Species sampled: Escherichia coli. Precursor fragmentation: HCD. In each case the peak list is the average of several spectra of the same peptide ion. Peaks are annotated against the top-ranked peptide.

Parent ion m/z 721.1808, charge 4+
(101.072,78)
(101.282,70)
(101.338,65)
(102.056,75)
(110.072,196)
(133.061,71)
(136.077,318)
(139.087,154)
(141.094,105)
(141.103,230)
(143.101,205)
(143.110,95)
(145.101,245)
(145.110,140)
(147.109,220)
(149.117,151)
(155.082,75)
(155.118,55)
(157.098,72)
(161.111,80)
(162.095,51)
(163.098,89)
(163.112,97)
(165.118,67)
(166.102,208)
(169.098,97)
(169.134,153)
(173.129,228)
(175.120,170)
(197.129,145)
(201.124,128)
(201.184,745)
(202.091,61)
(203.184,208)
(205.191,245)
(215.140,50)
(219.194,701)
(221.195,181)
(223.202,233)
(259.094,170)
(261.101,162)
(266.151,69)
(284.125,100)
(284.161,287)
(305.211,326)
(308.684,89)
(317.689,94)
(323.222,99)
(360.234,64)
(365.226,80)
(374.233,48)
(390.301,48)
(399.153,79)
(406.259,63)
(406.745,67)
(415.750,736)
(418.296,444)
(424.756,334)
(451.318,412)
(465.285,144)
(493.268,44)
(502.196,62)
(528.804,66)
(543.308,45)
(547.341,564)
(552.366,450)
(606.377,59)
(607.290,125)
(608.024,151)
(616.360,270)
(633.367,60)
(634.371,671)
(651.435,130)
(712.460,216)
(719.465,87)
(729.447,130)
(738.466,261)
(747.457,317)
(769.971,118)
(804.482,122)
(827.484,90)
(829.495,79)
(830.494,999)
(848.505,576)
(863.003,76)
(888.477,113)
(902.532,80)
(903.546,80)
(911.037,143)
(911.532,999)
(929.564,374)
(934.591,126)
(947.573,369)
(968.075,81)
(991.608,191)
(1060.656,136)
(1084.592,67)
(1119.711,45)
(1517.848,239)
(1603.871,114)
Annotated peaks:
ion	m/z
imm(E)	102.056
PA-CO internal	141.103
GP internal	155.082
PA internal	169.098
PV-CO internal	169.134
SI-CO internal	173.129
PV internal	197.129
SI internal	201.124
IT internal	215.140
PVS-H2O internal	266.151
PAD internal	284.125
PVS internal	284.161
cleaved tag	305.211
a1	390.301
PADD internal	399.153
b1	418.296
y1	451.318
b2	547.341
y2	552.366
a3	606.377
y12 3+	608.024
b3-H2O	616.360
b3	634.371
y3	651.435
y8 2+	712.460
a4	719.465
b4-H2O	729.447
y4	738.466
b4	747.457
y9 2+	769.971
y10 2+	827.484
b5-H2O	830.494
b5	848.505
y11 2+	863.003
PADDK[iTRAQ8plex]G internal	888.477
y12-H2O 2+	902.532
y12 2+	911.532
b6-H2O	929.564
y6	934.591
b6	947.573
y13 2+	968.075
y7	991.608
b7	1060.656
Assignment: [iTRAQ8plex]-LESITVLPADDK[iTRAQ8plex]GPVSVTK[iTRAQ8plex]
Conf.: 99%
Molecular formula: C108[13C]21H221N30[15N]3O39 | Calculated monoisotopic mass: 2880.6940 Da | Residues the ladder does not order: P14-V15